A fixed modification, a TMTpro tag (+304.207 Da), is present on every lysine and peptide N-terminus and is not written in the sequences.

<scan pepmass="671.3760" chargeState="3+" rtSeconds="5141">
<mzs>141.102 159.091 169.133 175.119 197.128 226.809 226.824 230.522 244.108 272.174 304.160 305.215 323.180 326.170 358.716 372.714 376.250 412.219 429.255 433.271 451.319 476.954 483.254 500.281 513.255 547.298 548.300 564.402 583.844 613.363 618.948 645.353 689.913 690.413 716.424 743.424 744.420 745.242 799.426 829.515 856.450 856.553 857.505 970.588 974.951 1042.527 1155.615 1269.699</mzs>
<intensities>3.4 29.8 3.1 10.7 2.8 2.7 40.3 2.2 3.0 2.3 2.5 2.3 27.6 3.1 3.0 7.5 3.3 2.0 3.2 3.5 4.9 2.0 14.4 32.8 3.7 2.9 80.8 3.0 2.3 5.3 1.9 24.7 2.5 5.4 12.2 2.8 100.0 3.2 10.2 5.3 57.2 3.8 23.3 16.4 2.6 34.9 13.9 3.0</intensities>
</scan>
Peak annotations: 159.091: imm. W; 169.133: internal PV-CO; 175.119: y1; 197.128: internal PV; 244.108: internal WG; 304.160: y2; 305.215: cleaved tag; 326.170: internal PVE; 376.250: b1; 433.271: b2; 483.254: y4-NH3; 500.281: y4; 513.255: y9-NH3 2+; 548.300: b3; 613.363: y5; 645.353: b4; 716.424: a5; 744.420: b5; 799.426: y7; 856.450: y8; 857.505: b6; 970.588: b7; 1042.527: y9; 1155.615: y10
Call: AGDPVILWGEGLPVER (prob. 0.99)
Monoisotopic mass: 2011.1063 Da
Precursor mass error: -0.1 ppm
Share of listed intensity explained: 78%
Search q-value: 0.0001
Order taken from the database: E10-G11, P13-V14

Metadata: Proteolytic enzyme: trypsin. Acquired on Orbitrap Fusion Lumos.